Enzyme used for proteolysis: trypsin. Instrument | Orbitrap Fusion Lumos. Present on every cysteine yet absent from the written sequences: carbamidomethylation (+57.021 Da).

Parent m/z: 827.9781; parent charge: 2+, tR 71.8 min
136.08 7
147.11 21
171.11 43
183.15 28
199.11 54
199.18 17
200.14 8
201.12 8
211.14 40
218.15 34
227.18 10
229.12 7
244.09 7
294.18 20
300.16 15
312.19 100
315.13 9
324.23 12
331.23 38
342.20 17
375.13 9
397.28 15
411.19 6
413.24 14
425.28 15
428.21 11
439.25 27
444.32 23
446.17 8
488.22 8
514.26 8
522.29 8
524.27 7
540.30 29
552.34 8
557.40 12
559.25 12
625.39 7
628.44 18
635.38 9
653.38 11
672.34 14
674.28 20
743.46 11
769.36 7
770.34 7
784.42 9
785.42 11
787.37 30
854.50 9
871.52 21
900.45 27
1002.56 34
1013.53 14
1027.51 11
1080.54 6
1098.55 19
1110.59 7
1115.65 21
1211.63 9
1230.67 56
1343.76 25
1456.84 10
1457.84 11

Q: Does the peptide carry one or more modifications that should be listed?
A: Yes. The peptide carries the following: oxidation on P2.

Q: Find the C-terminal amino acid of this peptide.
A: K = lysine.

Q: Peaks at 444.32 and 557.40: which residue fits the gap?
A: It works out to 113.08, which fits leucine or isoleucine (L/I) (residue mass 113.08).

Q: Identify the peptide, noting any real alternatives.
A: VP(ox)LVDLMQDALILAK 99%

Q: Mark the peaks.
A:
1230.67 → y11
331.23 → y3
218.15 → y2
1002.56 → y9
540.30 → b5
444.32 → y4
147.11 → y1
1115.65 → y10
871.52 → y8
1098.55 → b10
628.44 → y6
300.16 → internal-DAL
397.28 → a4
425.28 → b4
413.24 → internal-DALI
557.40 → y5
743.46 → y7
428.21 → internal-QDAL
1027.51 → b9
653.38 → b6
1211.63 → b11
635.38 → b6-H2O
854.50 → y8-NH3
784.42 → b7
315.13 → internal-QDA
375.13 → internal-MQD
446.17 → internal-MQDA
488.22 → internal-DLMQ
200.14 → y2-H2O
522.29 → b5-H2O
201.12 → y2-NH3
625.39 → a6
1080.54 → b10-H2O